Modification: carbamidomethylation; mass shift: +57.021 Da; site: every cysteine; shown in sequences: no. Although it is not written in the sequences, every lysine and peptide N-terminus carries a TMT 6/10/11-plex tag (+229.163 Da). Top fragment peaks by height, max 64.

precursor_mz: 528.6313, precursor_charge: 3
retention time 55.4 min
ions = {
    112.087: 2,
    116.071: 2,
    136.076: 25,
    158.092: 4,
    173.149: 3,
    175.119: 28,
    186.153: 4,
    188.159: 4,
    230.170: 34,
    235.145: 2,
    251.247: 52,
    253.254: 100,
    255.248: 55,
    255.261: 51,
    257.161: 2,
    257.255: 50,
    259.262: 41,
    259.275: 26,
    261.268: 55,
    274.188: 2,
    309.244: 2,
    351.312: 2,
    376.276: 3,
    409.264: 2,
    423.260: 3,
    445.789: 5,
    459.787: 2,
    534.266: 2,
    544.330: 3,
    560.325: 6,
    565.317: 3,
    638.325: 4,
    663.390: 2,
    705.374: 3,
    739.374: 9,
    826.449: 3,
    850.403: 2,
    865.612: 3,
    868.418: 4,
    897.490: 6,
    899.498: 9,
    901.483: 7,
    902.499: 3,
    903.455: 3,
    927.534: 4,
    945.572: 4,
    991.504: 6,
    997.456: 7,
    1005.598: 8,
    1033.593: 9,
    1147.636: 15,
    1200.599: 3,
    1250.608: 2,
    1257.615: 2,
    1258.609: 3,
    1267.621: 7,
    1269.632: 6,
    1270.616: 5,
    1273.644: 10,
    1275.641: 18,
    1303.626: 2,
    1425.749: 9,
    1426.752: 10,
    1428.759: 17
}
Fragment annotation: intact tag 230.170, y1 175.119, imm(Y) 136.076, b6 1147.636, b5 1033.593, y6 739.374, a5 1005.598, y8 997.456, y1-NH3 158.092, y5 638.325, y7 868.418, b3++ 423.260, b6-H2O++ 565.317, y2 274.188, imm(R-NH3) 112.087, y7-H2O 850.403, y4-NH3 534.266, y2-NH3 257.161
Ranked matches: {"KEETSNYVR": "very strong, 99%"}
Formula: C63[13C]8H116N16[15N]2O22
Calculated mass: 1582.8721 Da
Precursor mass error: +0.0 ppm
Intensity explained: 21%
Cleavages seen: 8 of 8
Protein match: Importin N-terminal domain-containing protein (MGAL_10B008018, A0A8B6EVV6)
Taxon: Mytilus galloprovincialis
Precursor neutral mass: 1582.872 Da
Stretches of unproven order: none

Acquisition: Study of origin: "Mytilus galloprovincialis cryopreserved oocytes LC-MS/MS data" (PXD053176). The biological source of the sample is Mytilus galloprovincialis. The sample: material: oocytes; multiplexed conditions: seawater control, DMSO 1.5 M, ethylene glycol 1.5 M, each cryoprotectant with flash freezing or monitored slow freezing; fraction: 3. Enzymatic digestion was performed using trypsin. Source instrument: LTQ Orbitrap Elite.